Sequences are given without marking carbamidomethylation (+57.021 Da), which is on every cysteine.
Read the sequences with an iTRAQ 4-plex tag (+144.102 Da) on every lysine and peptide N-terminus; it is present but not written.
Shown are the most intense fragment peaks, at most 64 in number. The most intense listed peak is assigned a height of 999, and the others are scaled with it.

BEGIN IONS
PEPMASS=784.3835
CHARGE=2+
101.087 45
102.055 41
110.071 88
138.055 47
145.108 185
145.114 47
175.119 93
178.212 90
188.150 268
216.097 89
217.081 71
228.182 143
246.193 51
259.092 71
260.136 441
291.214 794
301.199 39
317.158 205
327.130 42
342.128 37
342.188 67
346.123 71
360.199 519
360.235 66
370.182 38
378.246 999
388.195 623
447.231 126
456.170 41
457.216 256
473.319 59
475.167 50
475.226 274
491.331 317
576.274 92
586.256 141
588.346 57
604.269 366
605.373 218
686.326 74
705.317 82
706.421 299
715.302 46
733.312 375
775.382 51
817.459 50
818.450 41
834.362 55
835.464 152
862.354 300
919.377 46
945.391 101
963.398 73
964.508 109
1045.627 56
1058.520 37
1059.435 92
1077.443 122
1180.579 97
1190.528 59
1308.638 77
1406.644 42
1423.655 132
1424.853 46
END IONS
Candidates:
1. DGASEEETNLSK: 0.99
Mods: only the fixed ones
Error: -5.9 ppm
Backbone bonds with an ion: 11 of 11
Precursor neutral mass: 1566.752 Da
Peak labels:
378.246  y2
291.214  y1
388.195  b3
360.199  a3
260.136  b1
733.312  b6
604.269  b5
491.331  y3
862.354  b7
706.421  y5
475.226  b4
457.216  b4-H2O
605.373  y4
317.158  b2
145.108  whole tag
835.464  y6
586.256  b5-H2O
447.231  a4
1077.443  b9
964.508  y7
945.391  b8-H2O
1180.579  y9
576.274  a5
1059.435  b9-H2O
216.097  int. TN
705.317  a6
1308.638  y11
963.398  b8
259.092  int. EE
346.123  int. SEE
217.081  int. SE
360.235  y2-H2O
473.319  y3-H2O
1190.528  b10
588.346  y4-NH3
834.362  a7
775.382  precursor-H2O^2
817.459  y6-H2O
475.167  int. SEEE
715.302  b6-H2O
102.055  immonium E
370.182  b3-H2O

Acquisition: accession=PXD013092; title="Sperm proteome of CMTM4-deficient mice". Source organism: Mus musculus. Experimental condition: material: sperm; itraq mix: Cmtm4 knockout and wild type. Digestion enzyme: trypsin. Recorded on Q Exactive.